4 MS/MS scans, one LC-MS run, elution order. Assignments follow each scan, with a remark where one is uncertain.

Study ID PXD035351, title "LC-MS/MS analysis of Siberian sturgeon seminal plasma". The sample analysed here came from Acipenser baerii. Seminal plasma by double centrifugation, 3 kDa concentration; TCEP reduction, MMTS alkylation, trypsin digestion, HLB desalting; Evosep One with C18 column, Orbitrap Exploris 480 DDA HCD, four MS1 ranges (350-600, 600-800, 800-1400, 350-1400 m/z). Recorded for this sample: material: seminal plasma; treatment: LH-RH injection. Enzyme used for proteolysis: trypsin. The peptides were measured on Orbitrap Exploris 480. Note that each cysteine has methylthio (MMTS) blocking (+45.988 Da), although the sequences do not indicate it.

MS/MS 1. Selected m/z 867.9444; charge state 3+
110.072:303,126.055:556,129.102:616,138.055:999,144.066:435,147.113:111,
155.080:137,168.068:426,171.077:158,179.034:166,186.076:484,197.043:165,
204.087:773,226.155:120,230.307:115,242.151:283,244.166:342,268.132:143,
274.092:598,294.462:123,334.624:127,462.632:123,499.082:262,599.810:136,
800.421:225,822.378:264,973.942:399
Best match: no reliable match
Neutral mass: 2600.811 Da

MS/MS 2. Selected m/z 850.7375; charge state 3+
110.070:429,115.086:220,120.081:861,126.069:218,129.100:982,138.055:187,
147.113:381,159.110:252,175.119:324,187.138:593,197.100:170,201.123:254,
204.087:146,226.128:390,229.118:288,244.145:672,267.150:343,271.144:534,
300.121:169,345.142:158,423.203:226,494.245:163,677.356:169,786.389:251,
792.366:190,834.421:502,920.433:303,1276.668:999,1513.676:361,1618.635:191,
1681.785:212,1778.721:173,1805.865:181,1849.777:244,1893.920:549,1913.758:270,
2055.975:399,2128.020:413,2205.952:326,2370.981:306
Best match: FFQAYSESGSKGEVLQDTSSSAPK
Chance of being right: 90%
Mods: none | Neutral mass: 2549.191 Da
Matched peaks: 120.081 (immonium F); 1893.920 (y19); 2128.020 (y21); 147.113 (y1); 267.150 (a2); 920.433 (y9); 423.203 (b3); 792.366 (y8); 677.356 (y7); 494.245 (b4); 345.142 (int(QDT))

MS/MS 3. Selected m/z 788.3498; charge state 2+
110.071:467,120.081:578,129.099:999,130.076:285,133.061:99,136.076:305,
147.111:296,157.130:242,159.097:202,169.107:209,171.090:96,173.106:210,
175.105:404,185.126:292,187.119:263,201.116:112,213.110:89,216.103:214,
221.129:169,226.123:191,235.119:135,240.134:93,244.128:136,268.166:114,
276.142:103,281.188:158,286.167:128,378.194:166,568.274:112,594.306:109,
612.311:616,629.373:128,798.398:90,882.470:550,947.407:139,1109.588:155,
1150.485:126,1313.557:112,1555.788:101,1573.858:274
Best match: MADCGGLPQVDQPAK
Chance of being right: 60%
Neutral mass: 1574.685 Da
Matched peaks: 882.470 (y8); 147.111 (y1); 1109.588 (y11)

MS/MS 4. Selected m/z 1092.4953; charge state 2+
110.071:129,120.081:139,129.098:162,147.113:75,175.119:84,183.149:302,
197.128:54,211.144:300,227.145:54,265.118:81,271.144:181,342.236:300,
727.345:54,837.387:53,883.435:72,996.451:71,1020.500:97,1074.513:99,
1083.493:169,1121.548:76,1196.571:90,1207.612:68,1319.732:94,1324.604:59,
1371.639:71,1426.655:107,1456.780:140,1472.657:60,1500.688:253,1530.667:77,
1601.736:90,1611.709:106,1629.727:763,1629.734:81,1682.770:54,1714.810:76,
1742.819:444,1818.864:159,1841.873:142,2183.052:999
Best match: no peptide assigned
Neutral mass: 2182.976 Da